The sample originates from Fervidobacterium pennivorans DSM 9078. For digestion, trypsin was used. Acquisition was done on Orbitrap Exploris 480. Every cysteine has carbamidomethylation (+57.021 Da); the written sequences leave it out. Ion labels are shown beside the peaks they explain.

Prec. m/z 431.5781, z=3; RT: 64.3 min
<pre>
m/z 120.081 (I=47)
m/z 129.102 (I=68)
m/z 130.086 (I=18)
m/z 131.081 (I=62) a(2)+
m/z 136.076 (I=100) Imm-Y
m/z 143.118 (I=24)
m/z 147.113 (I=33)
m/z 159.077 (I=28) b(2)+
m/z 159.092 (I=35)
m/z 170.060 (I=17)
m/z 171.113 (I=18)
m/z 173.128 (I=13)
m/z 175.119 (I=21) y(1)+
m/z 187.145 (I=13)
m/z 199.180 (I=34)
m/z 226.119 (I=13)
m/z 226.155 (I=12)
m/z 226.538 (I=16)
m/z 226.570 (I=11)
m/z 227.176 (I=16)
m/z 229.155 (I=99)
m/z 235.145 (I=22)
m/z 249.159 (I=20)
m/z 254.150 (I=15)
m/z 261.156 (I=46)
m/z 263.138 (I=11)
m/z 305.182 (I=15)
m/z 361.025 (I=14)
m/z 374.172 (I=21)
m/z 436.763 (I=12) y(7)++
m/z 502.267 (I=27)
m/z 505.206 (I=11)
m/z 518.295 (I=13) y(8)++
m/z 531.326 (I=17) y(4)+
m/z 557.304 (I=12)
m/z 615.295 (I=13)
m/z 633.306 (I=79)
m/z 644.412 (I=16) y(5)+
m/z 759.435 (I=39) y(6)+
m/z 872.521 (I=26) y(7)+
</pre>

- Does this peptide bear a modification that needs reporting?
  No, none to report.

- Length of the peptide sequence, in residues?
  Number of residues: 11.

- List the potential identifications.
  SAVYLDILKDR (very high)

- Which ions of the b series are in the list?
  b2.

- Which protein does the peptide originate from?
  Isoleucine--tRNA ligase (ileS, Q9XDB4), residues 711 to 721.